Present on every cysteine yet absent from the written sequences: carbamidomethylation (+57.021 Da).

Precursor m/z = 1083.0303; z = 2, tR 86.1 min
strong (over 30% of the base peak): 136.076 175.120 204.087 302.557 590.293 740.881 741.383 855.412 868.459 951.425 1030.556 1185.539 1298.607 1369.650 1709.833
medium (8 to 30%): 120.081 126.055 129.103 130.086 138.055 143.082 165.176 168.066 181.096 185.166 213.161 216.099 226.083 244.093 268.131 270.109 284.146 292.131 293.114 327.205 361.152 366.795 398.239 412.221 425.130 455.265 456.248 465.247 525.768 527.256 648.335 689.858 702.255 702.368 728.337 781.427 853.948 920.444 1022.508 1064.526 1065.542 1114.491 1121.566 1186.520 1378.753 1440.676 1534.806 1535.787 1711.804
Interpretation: VINEPTAAALAYGMDKTEDR
Conf.: 99%
Alternative assignments: none close
Molecular formula: C92H149N25O33S
Precursor mass error: -0.5 ppm
Bonds covered: 11 of 19
Taxon: Tenebrio molitor
Neutral mass: 2164.046 Da
Fragment annotation: 175.12 -> y1, 648.34 -> y5, 951.43 -> y8, 1114.49 -> y9, 1185.54 -> y10, 1298.61 -> y11, 1369.65 -> y12, 1440.68 -> y13, 1709.83 -> y16, 855.41 -> y16^2+, 213.16 -> b2, 327.21 -> b3, 456.25 -> b4, 185.17 -> a2, 292.13 -> internal-AYG, 412.22 -> internal-PTAAA, 136.08 -> Y immonium

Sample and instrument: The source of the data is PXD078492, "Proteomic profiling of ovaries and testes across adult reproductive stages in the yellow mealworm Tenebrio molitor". The sample originates from Tenebrio molitor. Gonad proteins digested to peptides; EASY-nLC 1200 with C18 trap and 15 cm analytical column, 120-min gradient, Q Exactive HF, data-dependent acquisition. Experimental condition: material: ovary; time: 1 days post-eclosion. Cleaved with trypsin. The measurements used Q Exactive HF as the mass spectrometer and HCD for fragmentation.